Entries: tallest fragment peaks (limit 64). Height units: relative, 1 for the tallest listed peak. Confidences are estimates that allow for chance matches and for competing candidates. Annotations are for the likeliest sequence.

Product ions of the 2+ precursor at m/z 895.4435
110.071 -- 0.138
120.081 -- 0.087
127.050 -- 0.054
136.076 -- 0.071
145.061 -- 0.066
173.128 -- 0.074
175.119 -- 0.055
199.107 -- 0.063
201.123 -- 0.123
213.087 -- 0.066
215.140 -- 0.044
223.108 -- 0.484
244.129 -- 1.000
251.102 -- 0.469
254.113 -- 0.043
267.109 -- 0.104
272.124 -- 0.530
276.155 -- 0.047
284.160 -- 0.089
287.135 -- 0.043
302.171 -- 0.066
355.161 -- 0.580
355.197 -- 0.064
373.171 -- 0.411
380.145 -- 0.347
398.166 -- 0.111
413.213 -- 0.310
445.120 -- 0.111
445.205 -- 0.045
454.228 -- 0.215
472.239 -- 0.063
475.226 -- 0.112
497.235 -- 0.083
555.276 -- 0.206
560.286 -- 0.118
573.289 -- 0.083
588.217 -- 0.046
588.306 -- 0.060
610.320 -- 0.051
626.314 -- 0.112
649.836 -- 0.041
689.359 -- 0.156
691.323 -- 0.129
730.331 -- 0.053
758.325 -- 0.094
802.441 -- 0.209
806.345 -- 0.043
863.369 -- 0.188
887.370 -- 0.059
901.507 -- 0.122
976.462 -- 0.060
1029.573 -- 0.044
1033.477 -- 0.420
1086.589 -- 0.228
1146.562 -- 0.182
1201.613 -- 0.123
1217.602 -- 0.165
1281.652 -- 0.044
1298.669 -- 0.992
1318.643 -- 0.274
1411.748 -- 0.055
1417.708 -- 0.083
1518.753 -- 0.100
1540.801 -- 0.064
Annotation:
110.071: H immonium
120.081: F immonium
145.061: a1
173.128: VT-CO internal
201.123: VT internal
244.129: a2
254.113: b2-H2O
267.109: HE internal
272.124: b2
276.155: y2
284.160: TVT-H2O internal
302.171: TVT internal
355.161: b3-H2O
373.171: b3
413.213: y3
454.228: b4-H2O
472.239: b4
555.276: b5-H2O
560.286: y4
573.289: b5
626.314: b6-H2O
691.323: y5
806.345: y6
863.369: y7
976.462: y8
1033.477: y9
1146.562: y10
1217.602: y11
1318.643: y12
1417.708: y13
1518.753: y14
Candidate sequences:
1. [Carbamidomethyl]-DVTVTAIGIGDMFHEK: tentative
2. D[Carbamidomethyl]VTVTAIGIGDMFHEK: speculative
The doubt is over which residue is modified.

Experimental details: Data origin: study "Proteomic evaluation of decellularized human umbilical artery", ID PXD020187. In terms of species, the sample is from Homo sapiens. Sample conditions: material: umbilical artery; treatment: native (not decellularized). Digested with trypsin. Acquired on LTQ with HCD.